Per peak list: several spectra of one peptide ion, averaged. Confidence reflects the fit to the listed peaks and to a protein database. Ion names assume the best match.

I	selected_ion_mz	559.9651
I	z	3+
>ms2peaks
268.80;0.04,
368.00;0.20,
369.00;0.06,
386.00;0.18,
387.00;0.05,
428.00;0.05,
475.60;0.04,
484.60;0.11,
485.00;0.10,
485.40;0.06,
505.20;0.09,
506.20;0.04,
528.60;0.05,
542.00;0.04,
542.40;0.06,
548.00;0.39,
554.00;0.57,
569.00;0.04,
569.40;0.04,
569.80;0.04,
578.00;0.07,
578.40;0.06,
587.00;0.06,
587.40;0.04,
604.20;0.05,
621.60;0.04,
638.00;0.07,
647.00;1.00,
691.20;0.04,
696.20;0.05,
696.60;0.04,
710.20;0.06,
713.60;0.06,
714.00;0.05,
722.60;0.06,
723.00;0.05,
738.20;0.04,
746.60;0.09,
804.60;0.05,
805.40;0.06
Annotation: 505.20: y5, 604.20: y6, 691.20: y7, 805.40: y8, 484.60: y9(2+), 647.00: y12(2+), 696.20: y13(2+), 746.60: y14(2+), 386.00: b4, 710.20: b7, 368.00: b4-H2O, 554.00: p-H2O(3+), 387.00: b4 isotope, 506.20: y5 isotope
Ranked matches:
1) GQTVPQVYNSVSALSK 0.99
Modified residues: none
Elemental formula: C73H120N20O25
Theoretical neutral mass: 1676.8733 Da
Cleavages seen: 8 of 15

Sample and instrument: Sample from Danio rerio. Fragmented using CID. The fragment scans are low resolution (about ±0.5 m/z).